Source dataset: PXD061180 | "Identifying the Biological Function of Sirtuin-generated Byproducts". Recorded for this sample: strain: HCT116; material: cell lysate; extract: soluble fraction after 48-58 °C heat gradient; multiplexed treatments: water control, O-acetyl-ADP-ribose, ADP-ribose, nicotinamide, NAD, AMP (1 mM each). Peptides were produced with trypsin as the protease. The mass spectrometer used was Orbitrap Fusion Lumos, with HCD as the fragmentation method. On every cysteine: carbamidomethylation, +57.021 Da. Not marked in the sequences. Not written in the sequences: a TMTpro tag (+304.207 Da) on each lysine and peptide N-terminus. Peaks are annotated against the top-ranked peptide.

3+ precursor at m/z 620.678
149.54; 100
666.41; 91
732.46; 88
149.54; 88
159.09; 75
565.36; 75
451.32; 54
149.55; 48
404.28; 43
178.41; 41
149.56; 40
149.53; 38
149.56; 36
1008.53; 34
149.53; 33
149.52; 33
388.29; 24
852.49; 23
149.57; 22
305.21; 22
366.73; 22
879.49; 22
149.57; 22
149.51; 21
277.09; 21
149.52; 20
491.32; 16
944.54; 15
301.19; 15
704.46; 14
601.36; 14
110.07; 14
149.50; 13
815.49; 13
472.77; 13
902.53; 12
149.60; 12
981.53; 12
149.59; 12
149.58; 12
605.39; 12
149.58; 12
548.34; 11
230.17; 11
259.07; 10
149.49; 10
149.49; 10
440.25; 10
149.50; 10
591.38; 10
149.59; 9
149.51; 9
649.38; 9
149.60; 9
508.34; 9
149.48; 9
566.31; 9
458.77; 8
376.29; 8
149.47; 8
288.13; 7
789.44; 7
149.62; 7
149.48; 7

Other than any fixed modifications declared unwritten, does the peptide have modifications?
Yes. Reportable: oxidation on M5.

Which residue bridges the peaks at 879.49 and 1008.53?
That is a gap of 129.04, so it matches glutamate (E) (residue mass 129.04).

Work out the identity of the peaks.
y1+ at 451.32, y2+ at 565.36, y3+ at 666.41, y4+ at 852.49, y5+ at 981.53, b1+ at 404.28, b2+ at 491.32, b4+ at 732.46, b5+ at 879.49, b6+ at 1008.53, y2-NH3+ at 548.34, y3-NH3+ at 649.38, b3-H2O+ at 601.36, b5-CH4SO+ at 815.49, b6-CH4SO+ at 944.54, a1+ at 376.29, a3+ at 591.38, a4+ at 704.46, imm W at 159.09, tag ion at 305.21

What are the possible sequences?
VSQLM[+15.9949]EWTNK (secure, 99%)

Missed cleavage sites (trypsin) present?
Zero missed sites.